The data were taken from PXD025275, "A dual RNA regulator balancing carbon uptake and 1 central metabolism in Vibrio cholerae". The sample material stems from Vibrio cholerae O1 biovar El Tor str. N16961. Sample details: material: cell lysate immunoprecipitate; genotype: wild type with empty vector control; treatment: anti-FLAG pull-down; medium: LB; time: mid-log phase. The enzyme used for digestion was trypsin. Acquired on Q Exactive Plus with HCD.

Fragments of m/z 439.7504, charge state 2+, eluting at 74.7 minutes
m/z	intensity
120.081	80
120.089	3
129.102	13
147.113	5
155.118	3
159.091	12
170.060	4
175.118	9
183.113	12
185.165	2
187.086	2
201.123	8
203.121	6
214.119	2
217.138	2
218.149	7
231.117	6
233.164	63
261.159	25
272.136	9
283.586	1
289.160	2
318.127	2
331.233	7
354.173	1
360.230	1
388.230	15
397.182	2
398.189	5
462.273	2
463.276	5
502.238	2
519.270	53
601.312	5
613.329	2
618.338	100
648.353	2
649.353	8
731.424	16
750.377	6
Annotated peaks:
175.118  y1
289.160  y2
388.230  y3
519.270  y4
618.338  y5
731.424  y6
261.159  b2
360.230  b3
272.136  y2-NH3
502.238  y4-NH3
601.312  y5-NH3
233.164  a2
203.121  int(VM-CO)
214.119  int(VN)
231.117  int(VM)
120.081  imm(F)
Peptide candidates: {"FLVMVNR": 0.99}
Modified residues: none
Elemental formula: C40H67N11O9S
Calculated monoisotopic mass: 877.4844 Da
Bonds covered: 6 of 6
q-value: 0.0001
From protein: Tol-Pal system protein TolB (tolB, Q9KR11)
Location: 365-371
Protein's organism: Vibrio cholerae